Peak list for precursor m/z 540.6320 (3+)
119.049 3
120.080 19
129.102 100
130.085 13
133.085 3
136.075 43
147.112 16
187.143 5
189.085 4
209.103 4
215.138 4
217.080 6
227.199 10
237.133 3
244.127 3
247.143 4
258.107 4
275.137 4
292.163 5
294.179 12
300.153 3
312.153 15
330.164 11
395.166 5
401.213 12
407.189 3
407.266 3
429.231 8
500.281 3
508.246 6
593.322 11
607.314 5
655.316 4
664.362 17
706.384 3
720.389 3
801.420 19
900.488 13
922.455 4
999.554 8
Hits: {"YKDTIVVHAGELFK": "99%"}
Mods: none
Formula: C76H118N18O21
Intensity explained: 91%
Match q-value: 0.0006
Order taken from the database: Y1-K2, T4-I5, G10-E11
Assignments: 147.112 (y_1); 294.179 (y_2); 407.266 (y_3); 593.322 (y_5); 664.362 (y_6); 801.420 (y_7); 401.213 (y_7++); 900.488 (y_8); 999.554 (y_9); 500.281 (y_9++); 292.163 (b_2); 407.189 (b_3); 720.389 (b_6); 607.314 (b_11++); 129.102 (y_1-H2O); 130.085 (y_1-NH3); 275.137 (b_2-NH3); 187.143 (TI-CO internal); 189.085 (DT-CO internal); 209.103 (HA internal); 215.138 (TI internal); 217.080 (DT internal); 237.133 (VH internal); 244.127 (KD internal); 258.107 (AGE internal); 300.153 (GEL internal); 312.153 (DTI-H2O internal); 330.164 (DTI internal); 395.166 (HAGE internal); 429.231 (DTIV internal); 120.080 (F immonium); 136.075 (Y immonium)

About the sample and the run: The material is from Sus scrofa domesticus. Experimental condition: material: heart tissue (left ventricle); treatment: control (normobaric ventilation); extract: Triton X-100 soluble supernatant. The sample was digested using trypsin. Note that the data were acquired on Q Exactive with HCD fragmentation.